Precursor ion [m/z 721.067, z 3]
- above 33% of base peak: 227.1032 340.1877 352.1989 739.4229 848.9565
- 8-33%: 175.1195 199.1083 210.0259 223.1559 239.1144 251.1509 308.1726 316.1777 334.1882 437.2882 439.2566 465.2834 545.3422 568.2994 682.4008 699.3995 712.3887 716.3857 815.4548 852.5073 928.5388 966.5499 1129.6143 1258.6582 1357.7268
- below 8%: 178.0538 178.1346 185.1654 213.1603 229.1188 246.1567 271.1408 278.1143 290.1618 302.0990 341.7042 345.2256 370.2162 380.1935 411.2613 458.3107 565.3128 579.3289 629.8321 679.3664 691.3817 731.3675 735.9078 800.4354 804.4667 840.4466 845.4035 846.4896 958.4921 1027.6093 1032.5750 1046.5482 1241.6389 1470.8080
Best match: LTHIPEIVEYNIGHSIVAR - 0.99
Calculated mass: 2160.1691 Da | Share of listed intensity explained: 83% | Cleavages seen: 16 of 18 | Protein: Pyridoxine 5'-phosphate synthase (pdxJ, A0A0S4KTP9) | Measured neutral mass: 2160.179 Da
Assigned peaks: y1 175.1195; int IV-CO 185.1654; int PE-CO 199.1083; int IV 213.1603; int HI-CO 223.1559; int PE 227.1032; int VE 229.1188; int TH 239.1144; y2 246.1567; int HI 251.1509; int YN 278.1143; int IGH 308.1726; b3-H2O 334.1882; int IPE 340.1877; y6++ 341.7042; y3 345.2256; b3 352.1989; y7++ 370.2162; a4 437.2882; int PEIV 439.2566; y4 458.3107; b4 465.2834; y5 545.3422; y10++ 565.3128; int PEIVE 568.2994; y11++ 629.8321; y12++ 679.3664; y6 682.4008; b6 691.3817; int PEIVEY 731.3675; y13++ 735.9078; y7 739.4229; y14++ 800.4354; b7 804.4667; y15-NH3++ 840.4466; y15++ 848.9565; y8 852.5073; y9 966.5499; b9 1032.5750; y10 1129.6143; y11-NH3 1241.6389; y11 1258.6582; y12 1357.7268; y13 1470.8080

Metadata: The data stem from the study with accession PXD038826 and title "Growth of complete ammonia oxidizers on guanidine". Source species: Candidatus Nitrospira inopinata. The peptides come from proteins digested with trypsin. Instrument: Q Exactive HF (fragmentation by HCD).